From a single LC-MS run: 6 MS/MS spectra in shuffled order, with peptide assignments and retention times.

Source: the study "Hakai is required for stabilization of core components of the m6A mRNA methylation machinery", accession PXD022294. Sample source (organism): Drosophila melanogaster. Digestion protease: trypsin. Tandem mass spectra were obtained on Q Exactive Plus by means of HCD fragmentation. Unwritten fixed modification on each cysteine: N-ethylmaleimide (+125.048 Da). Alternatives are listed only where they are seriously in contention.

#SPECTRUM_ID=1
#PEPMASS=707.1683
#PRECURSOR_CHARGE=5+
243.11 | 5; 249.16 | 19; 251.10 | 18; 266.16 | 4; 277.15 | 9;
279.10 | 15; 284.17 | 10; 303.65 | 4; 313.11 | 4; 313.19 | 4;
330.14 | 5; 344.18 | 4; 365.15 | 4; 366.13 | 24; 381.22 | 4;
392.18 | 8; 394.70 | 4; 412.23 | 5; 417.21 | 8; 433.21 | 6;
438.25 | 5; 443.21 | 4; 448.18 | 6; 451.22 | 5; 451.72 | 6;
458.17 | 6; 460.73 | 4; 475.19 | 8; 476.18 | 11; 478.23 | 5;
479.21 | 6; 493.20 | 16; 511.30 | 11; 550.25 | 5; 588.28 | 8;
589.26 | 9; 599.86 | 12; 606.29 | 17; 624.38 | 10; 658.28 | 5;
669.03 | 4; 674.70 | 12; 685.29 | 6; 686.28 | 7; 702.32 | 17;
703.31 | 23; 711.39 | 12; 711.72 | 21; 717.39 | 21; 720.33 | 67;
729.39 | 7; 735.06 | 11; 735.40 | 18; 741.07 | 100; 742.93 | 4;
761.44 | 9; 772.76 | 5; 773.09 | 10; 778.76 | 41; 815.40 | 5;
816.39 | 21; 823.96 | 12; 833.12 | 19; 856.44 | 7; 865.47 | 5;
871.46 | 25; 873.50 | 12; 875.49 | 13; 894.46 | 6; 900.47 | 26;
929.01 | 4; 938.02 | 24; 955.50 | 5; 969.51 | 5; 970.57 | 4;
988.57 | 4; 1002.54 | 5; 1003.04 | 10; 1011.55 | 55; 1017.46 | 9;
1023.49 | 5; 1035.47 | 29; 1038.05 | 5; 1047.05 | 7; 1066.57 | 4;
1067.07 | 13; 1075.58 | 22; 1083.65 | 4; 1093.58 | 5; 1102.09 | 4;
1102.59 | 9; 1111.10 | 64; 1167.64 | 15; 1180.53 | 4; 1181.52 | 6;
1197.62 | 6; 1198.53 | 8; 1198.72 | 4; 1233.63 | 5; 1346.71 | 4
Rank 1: QNSYLNISDYIAQFEVYREPLINHLVQHK - confident, 99%
What each peak is: 741.07 (y18(3+)); 720.33 (b6); 1111.10 (y18(2+)); 1011.55 (y16(2+)); 778.76 (y19(3+)); 1035.47 (b9); 900.47 (y22(3+)); 871.46 (y21(3+)); 938.02 (y15(2+)); 366.13 (internal-SDY); 703.31 (b6-NH3); 1075.58 (y17(2+)); 717.39 (y17(3+)); 816.39 (b7-NH3); 833.12 (y20(3+)); 249.16 (internal-YL-CO); 251.10 (internal-SY); 606.29 (b5); 702.32 (b6-H2O); 493.20 (b4); 1167.64 (y19(2+)); 279.10 (internal-DY); 875.49 (y7); 1067.07 (y17-NH3(2+)); 674.70 (y16(3+)); 823.96 (y13(2+)); 873.50 (y14(2+)); 599.86 (y10(2+)); 511.30 (y4); 476.18 (b4-NH3); 284.17 (y2); 624.38 (y5); 1003.04 (y16-NH3(2+)); 1102.59 (y18-NH3(2+)); 761.44 (y6); 589.26 (b5-NH3); 277.15 (internal-YL); 1017.46 (b9-H2O); 588.28 (b5-H2O); 1198.53 (b10); 475.19 (b4-H2O); 392.18 (internal-DYI); 1181.52 (b10-NH3); 479.21 (internal-ISDY); 438.25 (y7(2+)); 478.23 (internal-NSYL); 1002.54 (y16-H2O(2+)); 243.11 (b2); 330.14 (b3); 412.23 (y3); 381.22 (y6(2+)); 988.57 (y8); 1102.09 (y18-H2O(2+)); 266.16 (y2-H2O); 929.01 (y15-H2O(2+)); 313.11 (b3-NH3); 1180.53 (b10-H2O); 313.19 (internal-IAQ); 365.15 (internal-NSY); 1066.57 (y17-H2O(2+))
tR = 212.6 min

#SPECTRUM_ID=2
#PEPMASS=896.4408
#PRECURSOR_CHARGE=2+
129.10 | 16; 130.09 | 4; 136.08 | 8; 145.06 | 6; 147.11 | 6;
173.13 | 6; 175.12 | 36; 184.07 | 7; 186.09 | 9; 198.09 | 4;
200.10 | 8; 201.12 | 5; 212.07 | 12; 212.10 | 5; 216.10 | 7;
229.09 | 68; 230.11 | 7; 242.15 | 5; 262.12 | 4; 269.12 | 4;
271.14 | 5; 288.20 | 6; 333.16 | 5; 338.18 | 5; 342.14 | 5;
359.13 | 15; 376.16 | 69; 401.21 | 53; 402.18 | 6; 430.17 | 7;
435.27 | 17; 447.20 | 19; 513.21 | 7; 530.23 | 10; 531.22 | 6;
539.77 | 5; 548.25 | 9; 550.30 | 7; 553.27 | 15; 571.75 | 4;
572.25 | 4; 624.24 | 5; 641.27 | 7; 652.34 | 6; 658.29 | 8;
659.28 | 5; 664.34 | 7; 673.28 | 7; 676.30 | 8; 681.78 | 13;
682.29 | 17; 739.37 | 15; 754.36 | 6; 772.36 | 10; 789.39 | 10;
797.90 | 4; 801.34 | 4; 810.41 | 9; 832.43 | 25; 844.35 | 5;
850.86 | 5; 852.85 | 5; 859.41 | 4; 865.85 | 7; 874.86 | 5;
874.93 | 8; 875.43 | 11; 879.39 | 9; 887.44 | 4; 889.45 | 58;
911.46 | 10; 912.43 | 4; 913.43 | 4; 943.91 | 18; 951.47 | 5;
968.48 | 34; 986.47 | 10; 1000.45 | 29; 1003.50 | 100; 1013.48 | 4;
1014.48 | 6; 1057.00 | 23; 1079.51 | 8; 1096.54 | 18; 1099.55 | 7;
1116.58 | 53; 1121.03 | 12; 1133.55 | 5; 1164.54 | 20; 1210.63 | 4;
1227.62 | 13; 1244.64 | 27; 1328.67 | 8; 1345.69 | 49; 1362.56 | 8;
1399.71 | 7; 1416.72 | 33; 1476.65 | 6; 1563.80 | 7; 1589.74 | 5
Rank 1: NNFATQINGPANDFLR - confident, 99%
What each peak is: 1003.50 (y9); 376.16 (b3); 229.09 (b2); 889.45 (y8); 1116.58 (y10); 1345.69 (y12); 175.12 (y1); 1416.72 (y13); 1244.64 (y11); 832.43 (y7); 447.20 (b4); 435.27 (y3); 359.13 (b3-NH3); 1227.62 (y11-NH3); 212.07 (b2-NH3); 772.36 (b7-NH3); 986.47 (y9-NH3); 789.39 (b7); 530.23 (b5-H2O); 548.25 (b5); 1328.67 (y12-NH3); 658.29 (b6-H2O); 676.30 (b6); 1563.80 (y14); 430.17 (b4-NH3); 1399.71 (y13-NH3); 230.11 (internal-TQ); 664.34 (y5); 550.30 (y4); 1099.55 (y10-NH3); 531.22 (b5-NH3); 288.20 (y2); 212.10 (internal-TQ-H2O); 242.15 (internal-QI); 659.28 (b6-NH3); 269.12 (internal-NGP); 887.44 (precursor-H2O(2+)); 262.12 (internal-NF)
Probably mixed in: ANFEVHDVTM(+15.99)SDLLQGTASVSQYR (3+), giving 186.09 (b2); 333.16 (b3); 338.18 (y2); 553.27 (y4); 652.34 (y5); 739.37 (y6); 810.41 (y7); 911.46 (y8); 968.48 (y9); 1013.48 (b9); 1096.54 (y10); 1362.56 (b12)
tR = 158.8 min

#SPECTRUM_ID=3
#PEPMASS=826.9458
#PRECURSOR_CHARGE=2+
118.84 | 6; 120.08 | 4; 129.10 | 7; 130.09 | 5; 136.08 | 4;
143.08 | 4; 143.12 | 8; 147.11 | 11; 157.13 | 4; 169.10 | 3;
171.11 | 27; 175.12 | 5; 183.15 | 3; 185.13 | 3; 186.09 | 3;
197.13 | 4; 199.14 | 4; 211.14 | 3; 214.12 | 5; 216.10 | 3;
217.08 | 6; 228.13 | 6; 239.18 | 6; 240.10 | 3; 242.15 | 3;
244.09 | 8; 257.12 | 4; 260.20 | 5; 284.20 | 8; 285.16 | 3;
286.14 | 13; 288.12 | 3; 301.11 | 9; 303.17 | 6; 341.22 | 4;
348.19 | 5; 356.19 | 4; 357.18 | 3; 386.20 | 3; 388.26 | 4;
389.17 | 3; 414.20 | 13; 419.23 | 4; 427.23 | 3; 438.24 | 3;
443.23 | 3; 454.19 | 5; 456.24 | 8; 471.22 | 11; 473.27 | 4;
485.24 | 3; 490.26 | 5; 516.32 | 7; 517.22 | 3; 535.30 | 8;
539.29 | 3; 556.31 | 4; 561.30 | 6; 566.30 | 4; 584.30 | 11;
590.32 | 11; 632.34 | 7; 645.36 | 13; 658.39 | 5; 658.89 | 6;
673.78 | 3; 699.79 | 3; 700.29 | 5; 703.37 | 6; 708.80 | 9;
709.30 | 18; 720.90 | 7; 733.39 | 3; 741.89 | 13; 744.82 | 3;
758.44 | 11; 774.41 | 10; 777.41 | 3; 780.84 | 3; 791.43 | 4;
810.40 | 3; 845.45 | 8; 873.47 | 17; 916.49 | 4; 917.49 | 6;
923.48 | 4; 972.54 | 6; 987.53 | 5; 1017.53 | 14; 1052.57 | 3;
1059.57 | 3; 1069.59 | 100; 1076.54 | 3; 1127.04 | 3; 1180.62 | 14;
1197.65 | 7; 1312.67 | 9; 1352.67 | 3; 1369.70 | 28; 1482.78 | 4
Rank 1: VAIGDQPVDIEQQIK - confident, 99%
What each peak is: 1069.59 (y9); 1369.70 (y12); 171.11 (b2); 873.47 (y7); 1180.62 (y10-NH3); 414.20 (internal-IGDQ); 645.36 (y5); 741.89 (y13(2+)); 286.14 (internal-IGD); 584.30 (b6); 590.32 (y10-H2O(2+)); 758.44 (y6); 147.11 (y1); 301.11 (internal-GDQ); 1312.67 (y11); 143.12 (a2); 244.09 (internal-DQ); 284.20 (b3); 535.30 (y9(2+)); 456.24 (b5); 129.10 (y1-H2O); 516.32 (y4); 1197.65 (y10); 972.54 (y8); 260.20 (y2); 130.09 (y1-NH3); 257.12 (internal-QQ); 556.31 (a6); 566.30 (b6-H2O); 197.13 (internal-PV); 341.22 (b4); 388.26 (y3); 1482.78 (y13); 157.13 (internal-AI-CO); 1052.57 (y9-NH3); 357.18 (internal-AIGD); 216.10 (internal-DQ-CO); 185.13 (internal-AI); 777.41 (y14(2+)); 438.24 (b5-H2O); 1352.67 (y12-NH3); 242.15 (internal-QI)
tR = 135.4 min

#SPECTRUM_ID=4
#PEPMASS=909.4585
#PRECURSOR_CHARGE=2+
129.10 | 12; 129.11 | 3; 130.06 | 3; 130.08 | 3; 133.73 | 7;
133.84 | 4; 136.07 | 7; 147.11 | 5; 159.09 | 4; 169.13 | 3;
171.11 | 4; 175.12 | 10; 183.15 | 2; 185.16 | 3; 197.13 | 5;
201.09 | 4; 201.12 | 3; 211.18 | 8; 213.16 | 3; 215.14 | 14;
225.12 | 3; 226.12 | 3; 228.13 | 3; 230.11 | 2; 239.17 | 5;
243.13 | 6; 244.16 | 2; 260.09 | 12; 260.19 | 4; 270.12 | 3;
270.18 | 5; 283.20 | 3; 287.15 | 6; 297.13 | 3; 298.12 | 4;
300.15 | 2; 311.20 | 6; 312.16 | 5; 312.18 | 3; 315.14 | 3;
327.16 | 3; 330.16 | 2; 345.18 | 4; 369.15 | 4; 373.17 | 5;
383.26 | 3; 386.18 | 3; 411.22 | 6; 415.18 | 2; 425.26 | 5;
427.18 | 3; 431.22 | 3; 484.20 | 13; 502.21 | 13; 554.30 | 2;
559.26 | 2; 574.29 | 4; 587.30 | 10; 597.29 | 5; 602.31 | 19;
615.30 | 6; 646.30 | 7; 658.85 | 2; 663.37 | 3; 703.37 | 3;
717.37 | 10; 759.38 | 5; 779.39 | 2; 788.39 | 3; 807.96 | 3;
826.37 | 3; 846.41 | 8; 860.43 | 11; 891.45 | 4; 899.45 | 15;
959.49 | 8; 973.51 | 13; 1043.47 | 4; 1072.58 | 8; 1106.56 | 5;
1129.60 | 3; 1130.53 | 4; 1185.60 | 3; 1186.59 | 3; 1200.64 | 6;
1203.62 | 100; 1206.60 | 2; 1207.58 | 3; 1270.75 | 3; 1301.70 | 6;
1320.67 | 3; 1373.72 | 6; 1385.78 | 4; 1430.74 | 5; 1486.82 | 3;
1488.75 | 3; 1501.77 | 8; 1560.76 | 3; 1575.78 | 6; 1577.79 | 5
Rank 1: EISDGLPFLEYELHR - confident, 99%
What each peak is: 1203.62 (y9); 602.31 (y9(2+)); 215.14 (a2); 484.20 (b5-H2O); 502.21 (b5); 260.09 (internal-SDG); 175.12 (y1); 587.30 (a6); 717.37 (y5); 959.49 (y7); 846.41 (y6); 136.07 (immonium Y); 1575.78 (y13); 615.30 (b6); 1373.72 (y11); 243.13 (b2); 1106.56 (y8); 597.29 (b6-H2O); 312.16 (b3-H2O); 373.17 (internal-ISDG); 425.26 (y3); 171.11 (internal-GL); 1186.59 (y9-NH3); 201.12 (internal-IS); 312.18 (y2); 788.39 (y13(2+)); 1185.60 (y9-H2O); 1488.75 (y12); 427.18 (b4-H2O); 225.12 (b2-H2O); 554.30 (y4); 779.39 (y13-H2O(2+)); 658.85 (y10(2+)); 330.16 (b3)
Probably mixed in: QWAETQVLTLSGVCR (2+), giving 315.14 (b2); 386.18 (b3); 559.26 (y4); 646.30 (y5); 759.38 (y6); 860.43 (y7); 973.51 (y8); 1072.58 (y9); 1200.64 (y10); 1301.70 (y11); 1430.74 (y12); 1501.77 (y13)
tR = 194.3 min

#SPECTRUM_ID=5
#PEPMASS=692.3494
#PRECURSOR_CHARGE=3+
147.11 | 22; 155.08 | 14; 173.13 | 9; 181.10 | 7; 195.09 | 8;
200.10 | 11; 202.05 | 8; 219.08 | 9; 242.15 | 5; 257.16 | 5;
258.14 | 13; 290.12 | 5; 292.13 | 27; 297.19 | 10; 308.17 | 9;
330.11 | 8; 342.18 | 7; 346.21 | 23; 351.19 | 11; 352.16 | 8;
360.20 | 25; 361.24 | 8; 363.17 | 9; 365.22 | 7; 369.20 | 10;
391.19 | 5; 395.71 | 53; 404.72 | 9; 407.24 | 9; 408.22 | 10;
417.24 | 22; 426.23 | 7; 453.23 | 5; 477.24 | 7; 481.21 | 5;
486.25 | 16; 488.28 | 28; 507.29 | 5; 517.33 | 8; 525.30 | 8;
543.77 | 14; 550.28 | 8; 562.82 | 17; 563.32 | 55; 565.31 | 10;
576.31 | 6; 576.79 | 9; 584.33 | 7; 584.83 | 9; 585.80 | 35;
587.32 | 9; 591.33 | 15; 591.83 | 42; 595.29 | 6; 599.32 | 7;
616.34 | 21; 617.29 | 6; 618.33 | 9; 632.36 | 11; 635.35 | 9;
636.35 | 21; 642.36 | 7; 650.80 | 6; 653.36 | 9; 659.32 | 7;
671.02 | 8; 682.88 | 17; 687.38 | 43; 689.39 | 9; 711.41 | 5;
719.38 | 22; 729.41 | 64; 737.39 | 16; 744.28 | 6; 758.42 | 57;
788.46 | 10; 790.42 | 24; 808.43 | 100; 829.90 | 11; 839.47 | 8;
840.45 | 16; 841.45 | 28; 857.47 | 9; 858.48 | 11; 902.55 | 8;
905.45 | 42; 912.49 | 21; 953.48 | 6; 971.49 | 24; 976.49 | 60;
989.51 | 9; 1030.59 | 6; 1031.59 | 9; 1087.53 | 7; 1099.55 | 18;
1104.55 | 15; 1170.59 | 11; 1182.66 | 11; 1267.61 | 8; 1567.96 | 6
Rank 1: HGLVGTATAYQAM(+15.99)AAQAAAQK - confident, 99%
What each peak is: 808.43 (b9); 976.49 (y10); 758.42 (y8); 395.71 (b9-H2O(2+)); 687.38 (y7); 905.45 (y9); 585.80 (b12(2+)); 841.45 (y9-CH4SO); 488.28 (y5); 292.13 (internal-YQ); 360.20 (b8-H2O(2+)); 790.42 (b9-H2O); 971.49 (b10); 346.21 (y3); 417.24 (y4); 719.38 (b8-H2O); 147.11 (y1); 912.49 (y10-CH4SO); 636.35 (b7); 616.34 (y6); 1099.55 (b11); 486.25 (b10(2+)); 737.39 (b8); 1104.55 (y11); 258.14 (y2-NH3); 1170.59 (b12); 200.10 (internal-QA); 829.90 (b17(2+)); 369.20 (b8(2+)); 565.31 (b6); 308.17 (b3); 219.08 (internal-AM(+15.99)); 618.33 (b7-H2O); 576.79 (b12-H2O(2+)); 363.17 (internal-AYQ); 404.72 (b9(2+)); 407.24 (b4); 1267.61 (y12); 195.09 (b2); 550.28 (b11(2+)); 671.02 (precursor-CH4SO(3+)); 1087.53 (y11-NH3); 599.32 (y6-NH3); 342.18 (internal-AAQA); 659.32 (b13(2+)); 477.24 (b10-H2O(2+)); 650.80 (b13-NH3(2+)); 953.48 (b10-H2O); 257.16 (y2-H2O); 290.12 (internal-AM(+15.99)A); 453.23 (y9(2+))
tR = 105.2 min

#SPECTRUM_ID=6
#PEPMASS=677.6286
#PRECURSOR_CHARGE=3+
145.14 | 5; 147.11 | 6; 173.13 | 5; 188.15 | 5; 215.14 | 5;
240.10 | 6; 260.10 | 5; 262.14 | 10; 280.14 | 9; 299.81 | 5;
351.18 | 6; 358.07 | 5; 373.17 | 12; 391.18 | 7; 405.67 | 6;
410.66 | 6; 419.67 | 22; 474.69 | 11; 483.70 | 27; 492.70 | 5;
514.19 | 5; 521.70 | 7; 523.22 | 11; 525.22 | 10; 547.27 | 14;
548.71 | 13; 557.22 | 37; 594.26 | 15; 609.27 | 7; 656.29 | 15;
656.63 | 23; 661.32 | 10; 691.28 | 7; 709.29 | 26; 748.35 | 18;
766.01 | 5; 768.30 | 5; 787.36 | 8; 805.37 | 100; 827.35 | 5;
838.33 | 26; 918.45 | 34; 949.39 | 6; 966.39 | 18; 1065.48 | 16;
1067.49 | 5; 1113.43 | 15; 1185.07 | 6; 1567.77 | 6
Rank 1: AAHADGADEQM(+15.99)LGSNGVEDK - confident, 99%
What each peak is: 805.37 (y8); 557.22 (b11(2+)); 918.45 (y9); 483.70 (b10(2+)); 709.29 (b8); 838.33 (b9); 656.63 (precursor-CH4SO(3+)+i); 419.67 (b9(2+)); 748.35 (y7); 966.39 (b10); 1065.48 (y10); 594.26 (b7); 1113.43 (b11); 656.29 (precursor-CH4SO(3+)); 547.27 (y5); 548.71 (b11-NH3(2+)); 373.17 (y3-H2O); 523.22 (b6); 474.69 (b10-H2O(2+)); 661.32 (y6); 262.14 (y2); 280.14 (b3); 787.36 (y8-H2O); 691.28 (b8-H2O); 391.18 (y3); 351.18 (b4); 410.66 (b9-H2O(2+)); 147.11 (y1)
tR = 51.0 min